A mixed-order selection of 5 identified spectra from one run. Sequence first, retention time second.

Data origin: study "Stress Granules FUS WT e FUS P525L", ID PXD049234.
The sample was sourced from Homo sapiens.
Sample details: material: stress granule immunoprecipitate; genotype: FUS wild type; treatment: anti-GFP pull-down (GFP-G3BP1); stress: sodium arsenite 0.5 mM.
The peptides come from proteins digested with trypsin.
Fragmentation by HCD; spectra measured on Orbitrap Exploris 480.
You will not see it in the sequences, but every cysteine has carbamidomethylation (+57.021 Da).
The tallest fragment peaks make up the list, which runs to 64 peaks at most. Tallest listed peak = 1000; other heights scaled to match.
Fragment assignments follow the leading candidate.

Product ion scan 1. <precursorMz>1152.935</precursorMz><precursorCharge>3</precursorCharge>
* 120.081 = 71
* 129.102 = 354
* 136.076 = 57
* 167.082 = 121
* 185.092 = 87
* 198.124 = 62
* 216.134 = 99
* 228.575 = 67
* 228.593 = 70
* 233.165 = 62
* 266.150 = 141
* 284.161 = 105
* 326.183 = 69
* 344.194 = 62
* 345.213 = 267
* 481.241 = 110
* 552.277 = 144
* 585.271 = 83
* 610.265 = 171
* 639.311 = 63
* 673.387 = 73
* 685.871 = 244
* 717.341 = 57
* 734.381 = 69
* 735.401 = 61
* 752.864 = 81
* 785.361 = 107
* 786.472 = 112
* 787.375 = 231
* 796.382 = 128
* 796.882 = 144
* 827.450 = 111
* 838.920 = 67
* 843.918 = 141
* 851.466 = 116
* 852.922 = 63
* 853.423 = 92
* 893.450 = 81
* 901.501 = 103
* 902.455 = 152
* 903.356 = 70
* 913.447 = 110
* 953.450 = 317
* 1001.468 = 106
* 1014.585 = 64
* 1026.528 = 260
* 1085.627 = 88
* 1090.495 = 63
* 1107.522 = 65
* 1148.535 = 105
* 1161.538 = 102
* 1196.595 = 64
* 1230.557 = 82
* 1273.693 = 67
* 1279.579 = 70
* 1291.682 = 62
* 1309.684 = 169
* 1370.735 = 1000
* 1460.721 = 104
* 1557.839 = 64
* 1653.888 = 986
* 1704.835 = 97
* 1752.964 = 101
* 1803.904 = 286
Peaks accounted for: y1-H2O 129.102, internal PS-H2O 167.082, internal PS 185.092, internal SK-H2O 198.124, internal SK 216.134, internal PAP 266.150, internal VPS 284.161, b4-H2O 326.183, b4 344.194, y3 345.213, internal PGPTGA 481.241, internal PGMALD 585.271, internal PPSCPA 610.265, y6 673.387, y13 2+ 685.871, b16 2+ 717.341, y14 2+ 735.401, b17 2+ 752.864, b8 785.361, y7 786.472, b18-H2O 2+ 787.375, b18 2+ 796.382, b18 2+ M+1 796.882, y16 2+ 827.450, b19-H2O 2+ 843.918, b19 2+ 852.922, b19 2+ M+1 853.423, b20-H2O 2+ 893.450, y8 901.501, b20 2+ 902.455, b10 953.450, y9 1014.585, y10 1085.627, b12-NH3 1090.495, b12 1107.522, y12 1273.693, y13 1370.735, y16 1653.888, b19 1704.835, y17 1752.964, b20 1803.904
Top candidate: AGSKPPSCPAPGPTGAASIVPSVPGMALDLSQIPTK
ID confidence: 0.99
RT: 38.0 min

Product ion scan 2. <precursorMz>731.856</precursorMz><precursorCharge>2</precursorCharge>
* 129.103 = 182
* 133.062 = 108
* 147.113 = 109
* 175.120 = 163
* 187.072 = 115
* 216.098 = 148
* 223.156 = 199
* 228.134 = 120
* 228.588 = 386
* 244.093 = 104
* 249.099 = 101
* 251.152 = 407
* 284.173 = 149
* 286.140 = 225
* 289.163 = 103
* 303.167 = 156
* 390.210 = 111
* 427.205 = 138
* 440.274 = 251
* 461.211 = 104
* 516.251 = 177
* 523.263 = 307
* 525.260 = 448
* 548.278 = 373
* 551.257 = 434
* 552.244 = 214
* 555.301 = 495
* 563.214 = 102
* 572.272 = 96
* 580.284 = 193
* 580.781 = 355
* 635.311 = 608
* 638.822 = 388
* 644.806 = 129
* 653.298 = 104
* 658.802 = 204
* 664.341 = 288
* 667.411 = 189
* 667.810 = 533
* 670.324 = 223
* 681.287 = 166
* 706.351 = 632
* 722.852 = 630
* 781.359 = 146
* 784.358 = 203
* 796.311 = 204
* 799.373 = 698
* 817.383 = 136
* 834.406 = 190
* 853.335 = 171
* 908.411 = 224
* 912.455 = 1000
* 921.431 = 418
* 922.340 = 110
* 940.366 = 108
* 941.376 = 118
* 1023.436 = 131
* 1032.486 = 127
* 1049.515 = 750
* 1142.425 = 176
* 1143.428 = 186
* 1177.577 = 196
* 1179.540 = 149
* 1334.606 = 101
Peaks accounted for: y1-H2O 129.103, y1 147.113, b2 187.072, internal HL-CO 223.156, internal VQ 228.134, internal HL 251.152, y2 284.173, b3 286.140, y3 440.274, y8-H2O 2+ 516.251, a5 523.263, y8 2+ 525.260, b5 551.257, y4 555.301, y9-H2O 2+ 580.284, y9-NH3 2+ 580.781, y10 2+ 638.822, y5-NH3 653.298, b11 2+ 658.802, b6 664.341, y5 670.324, precursor-H2O 2+ 722.852, y6-H2O 781.359, y6 799.373, b8 908.411, y7 912.455, b9 1023.436, y8-NH3 1032.486, y8 1049.515, y9 1177.577, b10 1179.540
Top candidate: ADVQHLEDDRHK
ID confidence: 0.99
RT: 14.1 min

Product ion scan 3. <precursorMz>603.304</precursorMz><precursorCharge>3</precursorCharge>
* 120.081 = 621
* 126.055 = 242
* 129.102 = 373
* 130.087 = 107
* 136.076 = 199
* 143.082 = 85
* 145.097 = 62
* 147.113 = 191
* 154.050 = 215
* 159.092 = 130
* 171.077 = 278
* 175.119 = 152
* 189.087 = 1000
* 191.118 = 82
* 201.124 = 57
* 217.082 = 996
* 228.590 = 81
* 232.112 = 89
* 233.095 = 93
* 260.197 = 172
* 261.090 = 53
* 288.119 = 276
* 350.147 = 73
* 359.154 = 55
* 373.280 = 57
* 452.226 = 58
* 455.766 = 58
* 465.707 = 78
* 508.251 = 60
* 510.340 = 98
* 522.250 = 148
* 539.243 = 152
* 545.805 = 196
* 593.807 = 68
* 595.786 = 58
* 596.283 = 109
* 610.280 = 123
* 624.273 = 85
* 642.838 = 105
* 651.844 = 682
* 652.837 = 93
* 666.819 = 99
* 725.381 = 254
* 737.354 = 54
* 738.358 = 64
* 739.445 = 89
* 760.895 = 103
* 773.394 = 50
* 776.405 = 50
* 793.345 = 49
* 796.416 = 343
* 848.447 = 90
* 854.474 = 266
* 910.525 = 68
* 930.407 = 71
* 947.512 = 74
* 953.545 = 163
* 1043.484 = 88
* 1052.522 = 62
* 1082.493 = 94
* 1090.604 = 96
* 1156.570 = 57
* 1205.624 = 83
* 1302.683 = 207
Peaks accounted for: immonium F 120.081, y1-H2O 129.102, y1-NH3 130.087, internal AA 143.082, y1 147.113, a2 189.087, b2 217.082, y2 260.197, b3 288.119, internal PDH 350.147, b4 359.154, y3 373.280, y4 510.340, y9 2+ 545.805, y11-H2O 2+ 642.838, y11 2+ 651.844, y12 2+ 725.381, y6 739.445, y13 2+ 760.895, y14 2+ 796.416, y7 854.474, y8 953.545, y9 1090.604, y10 1205.624, y11 1302.683
Top candidate: SEAAFPDHVDTQHLIK
ID confidence: 0.99
RT: 24.8 min

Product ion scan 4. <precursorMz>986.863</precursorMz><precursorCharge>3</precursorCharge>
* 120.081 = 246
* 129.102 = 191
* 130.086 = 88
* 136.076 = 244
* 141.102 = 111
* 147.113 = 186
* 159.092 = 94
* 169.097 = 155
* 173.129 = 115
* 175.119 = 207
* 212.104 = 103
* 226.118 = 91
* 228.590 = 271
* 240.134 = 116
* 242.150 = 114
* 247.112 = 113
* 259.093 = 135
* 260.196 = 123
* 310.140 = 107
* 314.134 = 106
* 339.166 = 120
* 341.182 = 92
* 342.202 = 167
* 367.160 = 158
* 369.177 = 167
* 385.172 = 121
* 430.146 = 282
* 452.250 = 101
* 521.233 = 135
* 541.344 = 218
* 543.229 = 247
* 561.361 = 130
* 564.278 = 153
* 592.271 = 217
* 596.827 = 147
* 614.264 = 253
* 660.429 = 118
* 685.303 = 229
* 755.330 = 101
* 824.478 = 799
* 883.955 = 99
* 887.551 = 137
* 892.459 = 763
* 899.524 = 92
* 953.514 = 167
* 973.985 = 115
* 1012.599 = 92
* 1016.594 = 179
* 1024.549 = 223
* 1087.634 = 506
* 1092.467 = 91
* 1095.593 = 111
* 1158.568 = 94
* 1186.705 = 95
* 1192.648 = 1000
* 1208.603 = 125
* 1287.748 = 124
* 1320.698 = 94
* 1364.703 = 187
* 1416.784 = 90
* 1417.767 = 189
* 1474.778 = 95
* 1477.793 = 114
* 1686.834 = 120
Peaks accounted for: immonium F 120.081, immonium Y 136.076, internal AP-CO 141.102, immonium W 159.092, internal AP 169.097, y1 175.119, internal GPG 212.104, internal PGA 226.118, internal APA 240.134, internal PPD 310.140, b3 342.202, internal PPDG 367.160, internal PAAE 369.177, internal PPDGPG 521.233, y5 541.344, y11 2+ 596.827, y7 824.478, y18-NH3 2+ 883.955, y18 2+ 892.459, y8 953.514, y19 2+ 973.985, b9 1012.599, y9 1024.549, y10 1095.593, y11 1192.648, y13 1320.698, y14 1417.767, y15 1474.778, y17 1686.834
Top candidate: LLDFPTLLVYPPDGPGAPAAEPWPGVIR
ID confidence: 0.98
RT: 44.5 min

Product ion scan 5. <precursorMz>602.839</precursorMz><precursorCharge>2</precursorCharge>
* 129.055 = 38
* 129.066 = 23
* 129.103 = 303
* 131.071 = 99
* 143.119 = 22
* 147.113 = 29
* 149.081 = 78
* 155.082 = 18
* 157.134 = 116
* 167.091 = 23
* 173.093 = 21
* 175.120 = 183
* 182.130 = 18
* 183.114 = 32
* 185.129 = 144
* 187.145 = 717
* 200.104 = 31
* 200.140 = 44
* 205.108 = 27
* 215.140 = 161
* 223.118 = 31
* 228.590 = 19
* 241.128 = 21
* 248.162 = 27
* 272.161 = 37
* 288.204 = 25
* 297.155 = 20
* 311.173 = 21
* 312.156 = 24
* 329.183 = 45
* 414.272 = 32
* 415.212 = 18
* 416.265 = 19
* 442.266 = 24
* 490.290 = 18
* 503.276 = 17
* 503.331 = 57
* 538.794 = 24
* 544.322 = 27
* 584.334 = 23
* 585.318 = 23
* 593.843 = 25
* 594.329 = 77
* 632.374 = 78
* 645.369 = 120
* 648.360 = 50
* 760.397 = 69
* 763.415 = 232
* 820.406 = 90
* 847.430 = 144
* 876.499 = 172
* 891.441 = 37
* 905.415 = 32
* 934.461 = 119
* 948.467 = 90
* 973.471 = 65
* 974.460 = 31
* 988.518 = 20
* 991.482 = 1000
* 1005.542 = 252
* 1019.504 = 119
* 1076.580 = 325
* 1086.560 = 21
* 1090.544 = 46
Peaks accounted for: y1 175.120, b2-H2O 182.130, b2-NH3 183.114, b2 200.140, b3-H2O 311.173, b3-NH3 312.156, b3 329.183, a4 414.272, b4 442.266, y8 2+ 503.276, y4 503.331, y9 2+ 538.794, precursor-NH3 2+ 594.329, y5 632.374, y6 763.415, y7 876.499, y8-NH3 988.518, y8 1005.542, y9 1076.580
Top candidate: KAEIMESIKR
ID confidence: 0.99
RT: 17.5 min